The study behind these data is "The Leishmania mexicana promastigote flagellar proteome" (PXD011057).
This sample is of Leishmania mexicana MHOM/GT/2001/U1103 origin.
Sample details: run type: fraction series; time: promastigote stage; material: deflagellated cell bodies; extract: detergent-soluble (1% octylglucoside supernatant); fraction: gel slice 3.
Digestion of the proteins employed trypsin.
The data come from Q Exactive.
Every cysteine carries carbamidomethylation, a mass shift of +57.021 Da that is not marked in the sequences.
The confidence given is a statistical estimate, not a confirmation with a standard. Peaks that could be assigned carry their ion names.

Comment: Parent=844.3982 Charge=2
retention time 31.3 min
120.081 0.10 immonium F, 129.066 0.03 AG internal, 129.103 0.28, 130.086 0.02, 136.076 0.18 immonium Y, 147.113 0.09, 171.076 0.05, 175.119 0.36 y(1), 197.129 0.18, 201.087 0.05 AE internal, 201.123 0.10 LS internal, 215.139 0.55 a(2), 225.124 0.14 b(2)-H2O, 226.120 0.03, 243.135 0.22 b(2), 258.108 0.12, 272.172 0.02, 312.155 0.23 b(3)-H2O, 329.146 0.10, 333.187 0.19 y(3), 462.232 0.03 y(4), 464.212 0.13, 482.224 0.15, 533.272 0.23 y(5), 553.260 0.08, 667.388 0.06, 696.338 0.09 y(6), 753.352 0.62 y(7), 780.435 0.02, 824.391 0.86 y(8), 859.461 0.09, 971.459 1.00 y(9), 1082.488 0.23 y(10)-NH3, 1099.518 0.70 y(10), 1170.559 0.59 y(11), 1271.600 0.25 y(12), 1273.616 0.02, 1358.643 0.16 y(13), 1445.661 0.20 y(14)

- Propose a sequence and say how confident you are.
  1) ELSSTAQFAGYAESAR | 99%

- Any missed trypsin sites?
  None.

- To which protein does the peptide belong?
  Phosphatase 2A Regulatory Subunit A helical domain-containing protein (LMXM_18_0700, E9ARK4), residues 52 to 67.

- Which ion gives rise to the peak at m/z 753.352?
  The ion observed at m/z 753.352 is y(7). It represents the last 7 residues (GYAESAR), charge 1+.

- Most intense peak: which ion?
  It is y(9) at m/z 971.459: the last 9 residues (FAGYAESAR), charge 1+.